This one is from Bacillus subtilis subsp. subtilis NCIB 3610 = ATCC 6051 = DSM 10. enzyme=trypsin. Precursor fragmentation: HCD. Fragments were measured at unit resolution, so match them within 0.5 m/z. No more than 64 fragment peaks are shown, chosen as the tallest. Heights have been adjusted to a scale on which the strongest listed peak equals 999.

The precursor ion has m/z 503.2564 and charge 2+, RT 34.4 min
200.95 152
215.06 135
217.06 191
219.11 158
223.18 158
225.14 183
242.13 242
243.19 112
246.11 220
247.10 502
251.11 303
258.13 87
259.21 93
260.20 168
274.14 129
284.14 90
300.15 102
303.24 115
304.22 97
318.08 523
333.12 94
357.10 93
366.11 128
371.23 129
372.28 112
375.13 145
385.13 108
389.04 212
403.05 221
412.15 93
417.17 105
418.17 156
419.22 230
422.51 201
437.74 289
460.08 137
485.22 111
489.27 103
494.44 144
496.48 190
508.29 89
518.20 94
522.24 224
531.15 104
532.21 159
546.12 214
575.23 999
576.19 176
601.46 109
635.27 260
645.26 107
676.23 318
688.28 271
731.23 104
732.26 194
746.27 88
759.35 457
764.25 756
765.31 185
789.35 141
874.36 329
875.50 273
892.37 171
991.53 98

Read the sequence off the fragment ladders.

The precursor ion (m/z 503.2564, charge 2+) has a neutral mass of 1004.498 Da.

y ladder (C-terminus first), start = water + proton (19.018):
y 389.04: +370.02 = a gap, not read here
y 518.20: +129.16 = E
y 575.23: +57.03 = G
y 688.28: +113.05 = L/I
y 759.35: +71.07 = A
y 874.36: +115.01 = D
Whole peptide (MH+) minus the last y ion: 131.15 = M

The b series is read from the N-terminus and starts from a proton (1.007):
b2 247.10: +246.09 = perhaps D + M, or F + V, or M(+15.99) + V (order unknown)
b3 318.08: +70.98 = A

Partial sequence: MDALGE[370.02]. I and L are not distinguished.

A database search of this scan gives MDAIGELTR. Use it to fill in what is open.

370.02 Da is LTR, whose residues add up to 370.233.
Peptide mass: 1004.496 Da (calculated).

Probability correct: 99%
Identified fragments: 389.04 (y3); 518.20 (y4); 575.23 (y5); 688.28 (y6); 759.35 (y7); 874.36 (y8); 437.74 (y8²⁺); 247.10 (b2); 318.08 (b3); 494.44 (precursor-H2O²⁺); 576.19 (y5 iso1)